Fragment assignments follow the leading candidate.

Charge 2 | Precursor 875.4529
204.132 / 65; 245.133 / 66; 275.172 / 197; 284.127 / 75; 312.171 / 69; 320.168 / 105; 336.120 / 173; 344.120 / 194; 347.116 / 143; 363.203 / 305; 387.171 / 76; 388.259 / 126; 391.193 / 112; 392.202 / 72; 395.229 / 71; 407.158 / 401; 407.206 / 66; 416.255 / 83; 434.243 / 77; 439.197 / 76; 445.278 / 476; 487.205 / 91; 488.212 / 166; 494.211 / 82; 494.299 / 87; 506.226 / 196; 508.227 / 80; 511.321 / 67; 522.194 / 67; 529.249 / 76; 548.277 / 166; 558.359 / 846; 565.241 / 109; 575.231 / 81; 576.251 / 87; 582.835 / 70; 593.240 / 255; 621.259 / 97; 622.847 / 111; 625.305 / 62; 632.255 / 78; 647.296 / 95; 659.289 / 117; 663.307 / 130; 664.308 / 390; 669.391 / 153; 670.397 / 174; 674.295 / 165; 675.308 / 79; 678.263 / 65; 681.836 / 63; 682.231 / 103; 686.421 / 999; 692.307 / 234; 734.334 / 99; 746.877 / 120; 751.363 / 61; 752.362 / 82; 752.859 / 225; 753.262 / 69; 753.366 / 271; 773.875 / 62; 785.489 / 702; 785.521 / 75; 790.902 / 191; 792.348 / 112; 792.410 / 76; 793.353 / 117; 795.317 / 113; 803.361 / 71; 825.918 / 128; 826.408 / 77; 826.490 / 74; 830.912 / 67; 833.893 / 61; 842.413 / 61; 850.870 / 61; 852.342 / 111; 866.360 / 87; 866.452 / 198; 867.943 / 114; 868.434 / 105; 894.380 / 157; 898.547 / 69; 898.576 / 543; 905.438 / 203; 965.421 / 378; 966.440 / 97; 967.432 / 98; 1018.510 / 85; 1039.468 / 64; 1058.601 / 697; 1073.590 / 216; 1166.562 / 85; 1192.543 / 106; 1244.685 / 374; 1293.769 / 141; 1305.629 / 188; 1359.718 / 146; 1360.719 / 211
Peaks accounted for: 204.132 (y2+) | 275.172 (y3+) | 336.120 (internal-GYD) | 347.116 (internal-WC[Carbamidomethyl]) | 363.203 (a4+) | 388.259 (y4+) | 391.193 (b4+) | 407.158 (internal-AGYD) | 445.278 (y5+) | 488.212 (b5-H2O+) | 506.226 (b5+) | 558.359 (y6+) | 575.231 (internal-DWC[Carbamidomethyl]I) | 622.847 (y11++) | 664.308 (a6+) | 669.391 (y7-NH3+) | 674.295 (b6-H2O+) | 686.421 (y7+) | 692.307 (b6+) | 753.366 (y13-NH3++) | 785.489 (y8+) | 825.918 (y15++) | 852.342 (b7+) | 866.452 (parent-H2O++) | 898.576 (y9+) | 965.421 (b8+) | 1058.601 (y10+) | 1192.543 (b10+) | 1244.685 (y11+) | 1305.629 (b11+) | 1359.718 (y12+) | 1360.719 (y12+ isotope)
Assignment: VAGYDWC[Carbamidomethyl]IVQLGLAGK (prob. 0.99)
Monoisotopic mass: 1748.8920 Da
Error: -0.4 ppm
Neutral mass: 1748.891 Da
Stretches of unproven order: A2-Y4, G15-K16

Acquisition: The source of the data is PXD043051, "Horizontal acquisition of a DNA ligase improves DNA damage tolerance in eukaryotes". Organism(s): Adineta vaga. Experimental condition: material: whole animal soluble protein extract. Proteolysis: trypsin. Source instrument: timsTOF Pro.